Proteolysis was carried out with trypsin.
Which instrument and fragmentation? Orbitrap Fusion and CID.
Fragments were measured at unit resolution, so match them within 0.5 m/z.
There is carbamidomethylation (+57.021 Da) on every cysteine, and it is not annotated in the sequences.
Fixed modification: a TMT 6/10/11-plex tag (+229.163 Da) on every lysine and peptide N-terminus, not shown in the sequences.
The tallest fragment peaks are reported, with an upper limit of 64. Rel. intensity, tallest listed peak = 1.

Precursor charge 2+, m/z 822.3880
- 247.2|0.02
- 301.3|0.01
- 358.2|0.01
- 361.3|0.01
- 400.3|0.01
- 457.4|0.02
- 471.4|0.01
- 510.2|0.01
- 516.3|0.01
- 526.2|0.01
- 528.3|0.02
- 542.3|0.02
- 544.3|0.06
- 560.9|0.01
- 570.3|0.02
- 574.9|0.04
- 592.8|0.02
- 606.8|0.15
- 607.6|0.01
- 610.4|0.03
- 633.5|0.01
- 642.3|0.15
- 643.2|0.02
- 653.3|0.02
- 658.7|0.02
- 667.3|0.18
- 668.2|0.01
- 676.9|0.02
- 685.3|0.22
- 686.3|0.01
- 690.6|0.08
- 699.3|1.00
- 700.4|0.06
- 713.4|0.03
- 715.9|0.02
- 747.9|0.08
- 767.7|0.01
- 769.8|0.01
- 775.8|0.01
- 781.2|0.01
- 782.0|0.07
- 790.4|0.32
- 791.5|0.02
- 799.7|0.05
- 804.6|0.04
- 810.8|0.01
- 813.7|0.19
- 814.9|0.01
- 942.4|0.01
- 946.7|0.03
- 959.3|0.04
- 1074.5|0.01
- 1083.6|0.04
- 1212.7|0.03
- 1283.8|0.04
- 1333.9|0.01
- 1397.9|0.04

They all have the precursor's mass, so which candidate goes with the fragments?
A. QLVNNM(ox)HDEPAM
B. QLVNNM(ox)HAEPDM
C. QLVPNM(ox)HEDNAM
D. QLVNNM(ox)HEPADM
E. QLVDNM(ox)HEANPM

E, that is, QLVDNM(ox)HEANPM. b and y ions matched: 7 for A, 9 for B, 8 for C, 8 for D and 20 for E.

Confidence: secure, 99%
Peak labels:
m/z 247.2: y2
m/z 959.3: y8
m/z 685.3: b4
m/z 799.7: b5
m/z 946.7: b6
m/z 1083.6: b7
m/z 1212.7: b8
m/z 606.8: b8++
m/z 1283.8: b9
m/z 642.3: b9++
m/z 1397.9: b10
m/z 699.3: b10++
m/z 544.3: y5-NH3
m/z 667.3: b4-H2O
m/z 690.6: b10-H2O++
m/z 813.7: p-H2O++
m/z 668.2: b4-H2O isotope
m/z 686.3: b4 isotope